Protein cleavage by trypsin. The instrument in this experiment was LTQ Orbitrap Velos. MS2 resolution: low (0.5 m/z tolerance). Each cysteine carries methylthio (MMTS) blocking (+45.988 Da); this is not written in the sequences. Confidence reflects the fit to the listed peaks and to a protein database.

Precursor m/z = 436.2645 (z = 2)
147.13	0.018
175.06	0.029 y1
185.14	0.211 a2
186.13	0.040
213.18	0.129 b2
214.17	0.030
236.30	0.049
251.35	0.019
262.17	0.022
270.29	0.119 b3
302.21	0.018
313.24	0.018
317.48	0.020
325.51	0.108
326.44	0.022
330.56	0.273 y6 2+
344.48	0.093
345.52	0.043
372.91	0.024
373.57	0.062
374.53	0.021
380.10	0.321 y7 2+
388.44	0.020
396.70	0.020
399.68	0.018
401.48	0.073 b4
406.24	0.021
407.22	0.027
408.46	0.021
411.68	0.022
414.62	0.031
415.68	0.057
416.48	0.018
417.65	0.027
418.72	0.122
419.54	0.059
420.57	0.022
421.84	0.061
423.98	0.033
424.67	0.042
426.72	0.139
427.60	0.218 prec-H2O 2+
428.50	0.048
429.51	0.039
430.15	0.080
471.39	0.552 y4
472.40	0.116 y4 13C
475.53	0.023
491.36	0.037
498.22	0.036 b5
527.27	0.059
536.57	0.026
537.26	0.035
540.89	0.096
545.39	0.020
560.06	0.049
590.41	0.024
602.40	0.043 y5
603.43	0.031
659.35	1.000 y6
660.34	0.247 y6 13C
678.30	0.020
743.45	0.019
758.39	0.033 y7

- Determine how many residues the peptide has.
  Residue count: 8.

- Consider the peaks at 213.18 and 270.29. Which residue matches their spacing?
  gap=57.11; residue=glycine (G); residue mass=57.02

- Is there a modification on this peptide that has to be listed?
  No, none to report.

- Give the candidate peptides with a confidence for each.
  IVGMPAKR [very strong]

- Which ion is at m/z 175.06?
  The ion observed at m/z 175.06 is y1. It represents the last residue (R), charge 1+.

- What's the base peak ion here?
  m/z 659.35 is y6: the last 6 residues (GMPAKR), charge 1+.